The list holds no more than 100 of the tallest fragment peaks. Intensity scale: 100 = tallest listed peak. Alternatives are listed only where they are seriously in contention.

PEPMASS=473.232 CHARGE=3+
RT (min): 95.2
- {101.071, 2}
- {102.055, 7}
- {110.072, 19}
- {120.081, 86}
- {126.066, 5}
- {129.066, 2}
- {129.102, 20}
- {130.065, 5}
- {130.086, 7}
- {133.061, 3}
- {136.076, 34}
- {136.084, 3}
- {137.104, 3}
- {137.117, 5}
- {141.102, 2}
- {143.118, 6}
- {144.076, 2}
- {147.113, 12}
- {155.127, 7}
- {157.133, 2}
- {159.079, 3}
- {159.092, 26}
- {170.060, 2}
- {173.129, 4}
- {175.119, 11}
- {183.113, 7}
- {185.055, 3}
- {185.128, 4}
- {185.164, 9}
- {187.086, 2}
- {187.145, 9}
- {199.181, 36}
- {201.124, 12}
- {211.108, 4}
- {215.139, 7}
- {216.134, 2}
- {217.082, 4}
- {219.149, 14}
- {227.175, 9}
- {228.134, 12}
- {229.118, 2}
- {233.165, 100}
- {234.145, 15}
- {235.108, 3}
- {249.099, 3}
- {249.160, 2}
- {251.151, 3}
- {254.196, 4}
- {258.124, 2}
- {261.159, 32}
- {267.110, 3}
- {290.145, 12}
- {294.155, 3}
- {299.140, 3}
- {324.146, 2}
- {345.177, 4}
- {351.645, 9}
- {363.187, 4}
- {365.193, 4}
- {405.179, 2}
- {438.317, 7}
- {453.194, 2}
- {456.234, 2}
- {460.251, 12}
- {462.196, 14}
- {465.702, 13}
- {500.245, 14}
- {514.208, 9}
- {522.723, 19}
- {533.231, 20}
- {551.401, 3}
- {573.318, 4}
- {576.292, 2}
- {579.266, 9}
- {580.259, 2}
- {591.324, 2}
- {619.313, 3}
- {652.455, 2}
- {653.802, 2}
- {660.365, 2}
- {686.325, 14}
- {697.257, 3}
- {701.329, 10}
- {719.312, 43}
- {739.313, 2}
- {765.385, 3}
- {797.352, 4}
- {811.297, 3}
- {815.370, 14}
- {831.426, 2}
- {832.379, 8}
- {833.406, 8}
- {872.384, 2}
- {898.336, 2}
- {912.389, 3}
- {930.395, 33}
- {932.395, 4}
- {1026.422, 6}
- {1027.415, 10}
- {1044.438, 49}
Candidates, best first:
1. IFINN(+0.98)EWHESK (confidence 0.99)
Modifications: deamidation on N5 | Matched intensity: 56% | Cleavages seen: 9 of 10 | Protein match: Retinaldehyde dehydrogenase 3 (ALDH1A3, P47895) | Protein's organism: Homo sapiens | Precursor neutral mass: 1416.674 Da | Stretches of unproven order: I1-F2
Interpreted peaks: 102.055 (E immonium); 110.072 (H immonium); 120.081 (F immonium); 129.102 (y1-H2O); 130.086 (y1-NH3); 147.113 (y1); 159.092 (W immonium); 216.134 (y2-H2O); 217.082 (internal ES); 228.134 (internal IN); 233.165 (a2); 234.145 (y2); 249.099 (internal HE-H2O); 261.159 (b2); 267.110 (internal HE); 324.146 (internal WH); 345.177 (y3-H2O); 363.187 (y3); 465.702 (y7^2); 500.245 (y4); 514.208 (y8-NH3^2); 522.723 (y8^2); 579.266 (y9^2); 686.325 (y5); 797.352 (y6-H2O); 815.370 (y6); 912.389 (y7-H2O); 930.395 (y7); 1026.422 (y8-H2O); 1027.415 (y8-NH3); 1044.438 (y8)

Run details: The sample material stems from Homo sapiens. Sample conditions: material: prostate tissue, FFPE radical prostatectomy; extract: whole cell protein extract, FASP digest; method: super-SILAC spike-in, SAX fractionation, Q Exactive. Peptides were produced with trypsin as the protease. Acquired with HCD fragmentation.